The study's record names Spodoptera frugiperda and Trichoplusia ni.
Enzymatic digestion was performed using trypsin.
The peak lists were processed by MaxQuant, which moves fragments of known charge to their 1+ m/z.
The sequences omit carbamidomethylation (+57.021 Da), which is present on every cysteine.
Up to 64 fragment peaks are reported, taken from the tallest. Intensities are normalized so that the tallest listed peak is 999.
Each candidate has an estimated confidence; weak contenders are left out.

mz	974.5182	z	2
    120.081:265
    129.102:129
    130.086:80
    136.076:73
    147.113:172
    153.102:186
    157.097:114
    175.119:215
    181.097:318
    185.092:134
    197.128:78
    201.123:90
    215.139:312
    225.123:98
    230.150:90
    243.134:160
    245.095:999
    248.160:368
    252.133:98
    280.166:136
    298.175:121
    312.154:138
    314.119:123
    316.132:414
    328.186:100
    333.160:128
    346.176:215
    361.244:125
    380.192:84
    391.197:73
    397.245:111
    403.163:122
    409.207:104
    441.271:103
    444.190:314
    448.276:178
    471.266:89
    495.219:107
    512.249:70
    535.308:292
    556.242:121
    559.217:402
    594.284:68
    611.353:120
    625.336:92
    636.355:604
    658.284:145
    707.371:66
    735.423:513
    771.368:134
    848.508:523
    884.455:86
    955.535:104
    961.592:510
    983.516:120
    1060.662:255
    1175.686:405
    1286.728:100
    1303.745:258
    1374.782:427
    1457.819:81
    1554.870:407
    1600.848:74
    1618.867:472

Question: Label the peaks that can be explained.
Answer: {"147.113": "y1+", "248.160": "y2+", "361.244": "y3+", "448.276": "y4+", "535.308": "y5+", "636.355": "y6+", "735.423": "y7+", "848.508": "y8+", "961.592": "y9+", "1060.662": "y10+", "1175.686": "y11+", "1303.745": "y12+", "1374.782": "y13+", "1618.867": "y15+", "243.134": "b2+", "129.102": "y1-H2O+", "130.086": "y1-NH3+", "230.150": "y2-H2O+", "1286.728": "y12-NH3+", "1457.819": "y14-CH4SO+", "1554.870": "y15-CH4SO+", "1600.848": "y15-H2O+", "225.123": "b2-H2O+", "312.154": "b3-H2O+", "409.207": "b4-H2O+", "556.242": "b5-H2O+", "215.139": "a2+", "157.097": "internal SP-CO", "185.092": "internal SP", "201.123": "internal LS", "245.095": "internal PM[Oxidation]", "280.166": "internal LSP-H2O", "298.175": "internal LSP", "316.132": "internal PM[Oxidation]A", "328.186": "internal DVI", "403.163": "internal SPM[Oxidation]A", "441.271": "internal DVII", "444.190": "internal PM[Oxidation]AQ", "559.217": "internal PM[Oxidation]AQD", "658.284": "internal PM[Oxidation]AQDV"}

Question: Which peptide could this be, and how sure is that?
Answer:
#1 ELSPM[Oxidation]AQDVIIVTSSLTK - 0.99

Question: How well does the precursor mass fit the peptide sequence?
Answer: Referenced to the computed m/z of 974.5190, the error is -0.8 ppm.

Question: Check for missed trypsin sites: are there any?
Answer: The peptide contains none.